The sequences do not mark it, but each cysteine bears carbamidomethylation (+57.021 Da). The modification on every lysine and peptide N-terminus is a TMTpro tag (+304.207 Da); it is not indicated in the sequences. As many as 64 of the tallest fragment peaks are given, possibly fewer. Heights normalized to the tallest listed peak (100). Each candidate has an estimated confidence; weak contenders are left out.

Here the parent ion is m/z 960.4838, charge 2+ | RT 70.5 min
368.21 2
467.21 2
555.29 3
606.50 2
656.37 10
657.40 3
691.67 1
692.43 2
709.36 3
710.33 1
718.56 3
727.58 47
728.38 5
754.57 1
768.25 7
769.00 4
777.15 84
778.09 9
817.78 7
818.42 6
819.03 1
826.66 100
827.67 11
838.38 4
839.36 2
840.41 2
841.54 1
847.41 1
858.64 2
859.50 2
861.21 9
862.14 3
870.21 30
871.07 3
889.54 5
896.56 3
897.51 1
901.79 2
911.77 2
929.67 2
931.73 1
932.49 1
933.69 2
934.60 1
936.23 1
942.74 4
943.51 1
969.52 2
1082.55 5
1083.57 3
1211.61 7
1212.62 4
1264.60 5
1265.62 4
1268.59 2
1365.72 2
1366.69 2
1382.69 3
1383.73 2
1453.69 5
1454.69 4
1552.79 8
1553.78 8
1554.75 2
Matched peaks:
- y3 +VSY, 368.21
- y4 +V, 467.21
- y7 +GNA, 709.36
- y8 +E, 838.38
- y12, 1264.60
- b2 +SY, 555.29
- b3 +T, 656.37
- b6 +PSE, 969.52
- b7 +L, 1082.55
- b8 +E, 1211.61
- b9 +G, 1268.59
- b10 +N, 1382.69
- b11 +A, 1453.69
- b12 +V, 1552.79
- b3+i, 657.40
- y7+i, 710.33
- y8+i, 839.36
- b7+i, 1083.57
- b8+i, 1212.62
- y12+i, 1265.62
- b10+i, 1383.73
- b11+i, 1454.69
- b12+i, 1553.78
Match: SYTPSELEGNAVVSY
P(correct): 90%
Calculated mass: 1918.9485 Da | Share of listed intensity explained: 20% | Backbone bonds with an ion: 9 of 14 | Organism: Homo sapiens | Measured neutral mass: 1918.953 Da | Specificity: one end was not made by the enzyme

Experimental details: The sample was obtained from Homo sapiens. Sample details: material: retina (macular punch inferior to fovea); mixed in multiplex: post-mortem interval 12 h and 18 h, 7 donors; fraction: high pH fraction 20% acetonitrile. Digested with trypsin. Instrument: Orbitrap Eclipse; fragmentation: CID. Expect fragment mass errors of up to 0.5 m/z.